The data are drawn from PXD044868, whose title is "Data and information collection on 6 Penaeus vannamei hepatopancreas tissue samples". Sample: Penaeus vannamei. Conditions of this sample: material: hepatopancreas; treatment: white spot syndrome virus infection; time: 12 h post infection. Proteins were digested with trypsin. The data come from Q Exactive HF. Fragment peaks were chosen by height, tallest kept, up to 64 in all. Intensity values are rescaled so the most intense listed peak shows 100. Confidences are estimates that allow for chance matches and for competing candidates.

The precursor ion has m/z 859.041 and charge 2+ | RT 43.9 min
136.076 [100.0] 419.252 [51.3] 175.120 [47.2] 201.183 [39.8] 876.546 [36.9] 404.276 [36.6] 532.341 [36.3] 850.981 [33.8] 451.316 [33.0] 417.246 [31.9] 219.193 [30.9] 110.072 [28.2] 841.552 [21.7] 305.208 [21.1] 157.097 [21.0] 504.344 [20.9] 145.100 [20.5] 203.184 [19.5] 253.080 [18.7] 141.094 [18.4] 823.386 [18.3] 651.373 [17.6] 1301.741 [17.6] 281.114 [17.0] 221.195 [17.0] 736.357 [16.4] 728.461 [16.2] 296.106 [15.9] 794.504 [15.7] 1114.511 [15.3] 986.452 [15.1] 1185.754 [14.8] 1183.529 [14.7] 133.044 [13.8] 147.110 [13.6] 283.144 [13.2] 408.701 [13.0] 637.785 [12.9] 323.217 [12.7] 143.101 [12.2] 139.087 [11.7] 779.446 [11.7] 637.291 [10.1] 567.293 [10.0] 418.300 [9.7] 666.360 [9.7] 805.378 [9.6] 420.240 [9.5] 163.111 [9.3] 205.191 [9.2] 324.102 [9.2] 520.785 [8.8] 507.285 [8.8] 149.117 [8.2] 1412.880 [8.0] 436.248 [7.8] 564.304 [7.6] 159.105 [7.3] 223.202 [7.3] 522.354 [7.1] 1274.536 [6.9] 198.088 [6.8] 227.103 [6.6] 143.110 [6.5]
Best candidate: [iTRAQ8plex]-NLPVIPGVTAK[iTRAQ8plex]
Probability correct: 99%
Mods: an iTRAQ 8-plex tag on the N-terminus and an iTRAQ 8-plex tag on K11
Elemental formula: C65[13C]14H137N19[15N]2O20
Monoisotopic mass: 1716.0759 Da
Share of listed intensity explained: 20%
Bonds covered: 6 of 10
From protein: Eukaryotic initiation factor 4E binding protein (C7M84_013241, A0A3R7PEN3)
Location: 75-85
Species: Penaeus vannamei
Neutral mass: 1716.067 Da
Order not shown by the fragments: P3-V4, P6-T9
Peak annotations: 419.252 b1 | 451.316 y1 | 504.344 a2 | 522.354 y2 | 532.341 b2 | 728.461 b4 | 841.552 b5 | 876.546 y6 | 1185.754 y9